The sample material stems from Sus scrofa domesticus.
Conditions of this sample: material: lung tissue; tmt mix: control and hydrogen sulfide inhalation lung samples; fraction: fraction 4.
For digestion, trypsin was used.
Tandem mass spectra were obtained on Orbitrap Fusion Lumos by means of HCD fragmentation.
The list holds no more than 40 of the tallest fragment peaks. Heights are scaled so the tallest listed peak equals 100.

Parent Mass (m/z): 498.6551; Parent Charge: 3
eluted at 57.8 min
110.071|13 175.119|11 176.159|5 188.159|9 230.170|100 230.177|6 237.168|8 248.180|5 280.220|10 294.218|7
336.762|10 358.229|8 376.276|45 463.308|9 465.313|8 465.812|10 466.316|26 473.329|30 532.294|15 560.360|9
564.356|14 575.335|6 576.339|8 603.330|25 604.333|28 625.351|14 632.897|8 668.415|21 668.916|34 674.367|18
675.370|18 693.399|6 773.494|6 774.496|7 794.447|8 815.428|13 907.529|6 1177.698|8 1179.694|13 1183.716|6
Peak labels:
mz,ion
230.170,intact tag
294.218,b1++
376.276,y1+
463.308,y2+
564.356,y3+
693.399,y4+
794.447,y5+
907.529,y6+
Best match: [TMT6plex]-K[TMT6plex]LTETSK[TMT6plex]
Est. probability: 0.99
Mods: a TMT 6/10/11-plex tag on the N-terminus, a TMT 6/10/11-plex tag on K1 and a TMT 6/10/11-plex tag on K7 | Molecular formula: C58[13C]12H123N12[15N]3O19 | Theoretical neutral mass: 1492.9433 Da | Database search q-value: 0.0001 | Order taken from the database: none
Looks chimeric with: [TMT6plex]-SGTGAAASVSPK[TMT6plex] [z=3] - y2+ 473.329, b4+ 532.294, y3+ 560.360, b5+ 603.330, b6+ 674.367